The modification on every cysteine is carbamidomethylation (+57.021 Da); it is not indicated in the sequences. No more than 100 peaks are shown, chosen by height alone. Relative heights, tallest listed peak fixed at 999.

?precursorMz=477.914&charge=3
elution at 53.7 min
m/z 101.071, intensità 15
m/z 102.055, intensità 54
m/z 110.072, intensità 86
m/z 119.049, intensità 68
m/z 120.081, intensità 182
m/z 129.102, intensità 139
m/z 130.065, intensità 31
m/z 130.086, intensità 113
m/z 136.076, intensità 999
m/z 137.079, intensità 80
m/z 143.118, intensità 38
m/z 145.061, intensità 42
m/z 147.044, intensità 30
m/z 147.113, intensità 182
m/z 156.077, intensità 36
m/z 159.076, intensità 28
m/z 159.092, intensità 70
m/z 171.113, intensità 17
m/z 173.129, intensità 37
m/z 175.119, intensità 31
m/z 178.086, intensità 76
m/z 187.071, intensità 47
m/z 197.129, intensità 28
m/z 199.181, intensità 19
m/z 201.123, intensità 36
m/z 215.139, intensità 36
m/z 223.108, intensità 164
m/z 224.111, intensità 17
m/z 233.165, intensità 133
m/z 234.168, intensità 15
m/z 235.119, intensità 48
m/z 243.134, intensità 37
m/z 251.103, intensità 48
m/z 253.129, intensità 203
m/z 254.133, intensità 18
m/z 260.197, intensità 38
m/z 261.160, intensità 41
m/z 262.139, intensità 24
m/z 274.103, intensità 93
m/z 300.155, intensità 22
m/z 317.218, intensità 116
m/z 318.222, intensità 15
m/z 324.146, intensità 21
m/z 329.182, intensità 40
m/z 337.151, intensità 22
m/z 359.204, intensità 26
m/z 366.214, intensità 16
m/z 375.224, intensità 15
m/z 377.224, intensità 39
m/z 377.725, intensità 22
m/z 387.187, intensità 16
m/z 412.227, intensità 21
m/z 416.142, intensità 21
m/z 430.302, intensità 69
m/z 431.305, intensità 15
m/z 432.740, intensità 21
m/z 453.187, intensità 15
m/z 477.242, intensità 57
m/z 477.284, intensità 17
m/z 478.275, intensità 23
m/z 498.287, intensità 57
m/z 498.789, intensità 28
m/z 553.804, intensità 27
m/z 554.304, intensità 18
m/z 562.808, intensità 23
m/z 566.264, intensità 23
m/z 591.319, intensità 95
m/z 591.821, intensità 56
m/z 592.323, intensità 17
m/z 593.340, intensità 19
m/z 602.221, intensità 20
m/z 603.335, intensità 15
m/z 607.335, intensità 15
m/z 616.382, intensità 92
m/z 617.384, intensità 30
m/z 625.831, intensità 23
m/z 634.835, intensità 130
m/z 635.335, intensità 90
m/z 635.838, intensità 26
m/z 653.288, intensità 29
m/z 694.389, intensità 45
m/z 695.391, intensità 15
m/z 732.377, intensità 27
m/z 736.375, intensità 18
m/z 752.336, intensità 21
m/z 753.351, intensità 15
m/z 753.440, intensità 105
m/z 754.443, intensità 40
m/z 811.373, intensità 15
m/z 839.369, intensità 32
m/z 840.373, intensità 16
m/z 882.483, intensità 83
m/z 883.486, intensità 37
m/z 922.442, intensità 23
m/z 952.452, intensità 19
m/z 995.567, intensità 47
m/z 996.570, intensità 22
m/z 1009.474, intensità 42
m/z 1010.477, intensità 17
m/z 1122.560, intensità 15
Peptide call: YSGELEHWIGLK (firm, 99%)
Elemental formula: C67H98N16O19 | Theoretical neutral mass: 1430.7194 Da | Protein match: Early activation antigen CD69 (Cd69, P37217) | Residues: 135-146 | Species: Mus musculus | Neutral mass: 1430.720 Da | Residues whose order the peaks leave open: none
Identified fragments: 102.055 -> imm E, 110.072 -> imm H, 129.102 -> y1-H2O, 130.086 -> y1-NH3, 136.076 -> imm Y, 137.079 -> imm Y M+1, 143.118 -> int(IG-CO), 145.061 -> int(SG), 147.113 -> y1, 159.076 -> int(GE-CO), 159.092 -> imm W, 171.113 -> int(IG), 187.071 -> int(GE), 215.139 -> int(EL-CO), 223.108 -> a2, 224.111 -> a2 M+1, 243.134 -> int(EL), 251.103 -> b2, 260.197 -> y2, 274.103 -> int(SGE), 300.155 -> int(GEL), 317.218 -> y3, 318.222 -> y3 M+1, 324.146 -> int(HW), 377.224 -> y6++, 377.725 -> y6++ M+1, 387.187 -> int(SGEL), 430.302 -> y4, 431.305 -> y4 M+1, 432.740 -> y7-H2O++, 453.187 -> int(EHW), 498.287 -> y8++, 498.789 -> y8++ M+1, 553.804 -> y9-H2O++, 554.304 -> y9-H2O++ M+1, 562.808 -> y9++, 591.319 -> y10++, 591.821 -> y10++ M+1, 592.323 -> y10++ M+2, 616.382 -> y5, 617.384 -> y5 M+1, 625.831 -> y11-H2O++, 634.835 -> y11++, 635.335 -> y11++ M+1, 635.838 -> y11++ M+2, 753.440 -> y6, 754.443 -> y6 M+1, 882.483 -> y7, 883.486 -> y7 M+1, 995.567 -> y8, 996.570 -> y8 M+1

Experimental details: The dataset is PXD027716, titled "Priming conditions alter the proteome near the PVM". Origin (species): Mus musculus. Conditions of this sample: strain: T. gondii ME49 expressing GFP and luciferase; material: bone marrow-derived dendritic cells; treatment: Toxoplasma gondii infection; time: 2 h post-infection. Proteins were proteolysed with trypsin. Spectra from Q Exactive HF, fragmentation method HCD.